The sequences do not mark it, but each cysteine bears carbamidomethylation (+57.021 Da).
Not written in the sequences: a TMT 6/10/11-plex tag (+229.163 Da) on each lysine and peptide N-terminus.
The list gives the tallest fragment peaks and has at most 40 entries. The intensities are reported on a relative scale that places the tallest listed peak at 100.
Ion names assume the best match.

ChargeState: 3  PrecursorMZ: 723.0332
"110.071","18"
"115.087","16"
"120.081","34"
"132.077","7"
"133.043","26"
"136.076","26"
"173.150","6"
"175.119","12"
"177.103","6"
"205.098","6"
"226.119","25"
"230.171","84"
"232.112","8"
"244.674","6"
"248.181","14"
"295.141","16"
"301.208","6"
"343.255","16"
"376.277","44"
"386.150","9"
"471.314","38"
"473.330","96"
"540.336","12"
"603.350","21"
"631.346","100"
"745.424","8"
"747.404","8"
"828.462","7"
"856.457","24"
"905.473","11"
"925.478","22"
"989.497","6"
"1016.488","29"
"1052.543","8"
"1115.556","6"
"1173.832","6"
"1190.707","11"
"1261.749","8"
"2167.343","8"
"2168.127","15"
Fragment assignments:
631.346	b3
473.330	y2
230.171	tag ion
376.277	y1
471.314	b2
120.081	F immonium
1016.488	b6
133.043	C(cam) immonium
226.119	int PQ
856.457	b5
603.350	a3
343.255	b1
905.473	y6
386.150	int QCP
747.404	y4
1052.543	y7
828.462	a5
205.098	int FG
1115.556	b7
177.103	int FG-CO
Assignment: LQCPQCVFGTNCPK (confidence 99%)
Modifications: only the fixed ones
Share of listed intensity explained: 72%
Bonds covered: 10 of 13
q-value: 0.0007
From protein: Zinc finger protein 644 (ZNF644, Q9H582)
Residues: 496-509
Neutral mass: 2166.078 Da
Order not shown by the fragments: P4-Q5, G9-T10, N11-C12

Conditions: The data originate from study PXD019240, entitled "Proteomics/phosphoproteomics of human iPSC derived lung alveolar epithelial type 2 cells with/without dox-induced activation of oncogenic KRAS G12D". Material from Homo sapiens was analysed. Conditions of this sample: strain: iPSC line with NKX2-1 GFP and SFTPC tdTomato reporters; material: iPSC-derived alveolar epithelial type 2 cells; genotype: doxycycline-inducible KRAS G12D in AAVS1; extract: whole proteome; tmt mix: doxycycline vs vehicle. enzyme=trypsin. The instrument in this experiment was Q Exactive HF-X. The software merged each recognised isotope cluster into one peak at charge 1.